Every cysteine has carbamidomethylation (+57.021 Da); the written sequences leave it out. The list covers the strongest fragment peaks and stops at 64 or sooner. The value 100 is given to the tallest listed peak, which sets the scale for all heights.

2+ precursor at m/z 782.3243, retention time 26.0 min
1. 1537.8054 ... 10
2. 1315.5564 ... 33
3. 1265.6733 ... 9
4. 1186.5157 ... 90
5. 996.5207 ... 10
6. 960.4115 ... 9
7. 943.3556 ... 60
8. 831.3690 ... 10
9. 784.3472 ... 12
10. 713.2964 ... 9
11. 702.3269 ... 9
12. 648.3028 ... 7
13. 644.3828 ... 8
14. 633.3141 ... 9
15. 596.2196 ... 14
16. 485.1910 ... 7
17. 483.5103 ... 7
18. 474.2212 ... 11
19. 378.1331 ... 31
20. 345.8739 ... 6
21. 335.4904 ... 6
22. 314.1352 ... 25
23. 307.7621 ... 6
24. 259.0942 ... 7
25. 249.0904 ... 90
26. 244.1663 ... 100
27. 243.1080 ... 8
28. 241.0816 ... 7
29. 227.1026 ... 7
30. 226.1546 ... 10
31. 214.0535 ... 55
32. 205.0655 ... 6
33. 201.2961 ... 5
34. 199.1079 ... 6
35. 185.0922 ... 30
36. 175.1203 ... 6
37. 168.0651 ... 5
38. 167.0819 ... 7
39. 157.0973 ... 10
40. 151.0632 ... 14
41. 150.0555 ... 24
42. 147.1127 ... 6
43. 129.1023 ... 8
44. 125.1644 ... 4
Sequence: TM[+15.9949]EPEEEVEDDPK, high
Formula: C63H98N14O30S
Calculated monoisotopic mass: 1562.6294 Da
Mass error: +3.0 ppm
Matched intensity: 70%
Protein: T-box transcription factor TBX3 (TBX3, O15119)
Residues: 92-104
Protein's organism: Homo sapiens
Measured neutral mass: 1562.634 Da
Order taken from the database: T1-M2, P4-E5, V8-E9
Fragment annotation: [(244.1663, "y2"), (249.0904, "b2"), (1186.5157, "y10"), (943.3556, "b8-H2O"), (1315.5564, "y11"), (378.1331, "b3"), (185.0922, "b2-CH4SO"), (314.1352, "b3-CH4SO"), (474.2212, "y4"), (831.3690, "y7"), (226.1546, "y2-H2O"), (702.3269, "y6"), (713.2964, "internal-PEEEVE"), (960.4115, "y8"), (129.1023, "y1-H2O"), (485.1910, "internal-EPEE"), (241.0816, "internal-EE-H2O"), (259.0942, "internal-EE"), (227.1026, "internal-EP"), (147.1127, "y1"), (199.1079, "internal-EP-CO")]

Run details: The analysed material came from Homo sapiens. Protease used: trypsin. Note that fragmentation was by HCD.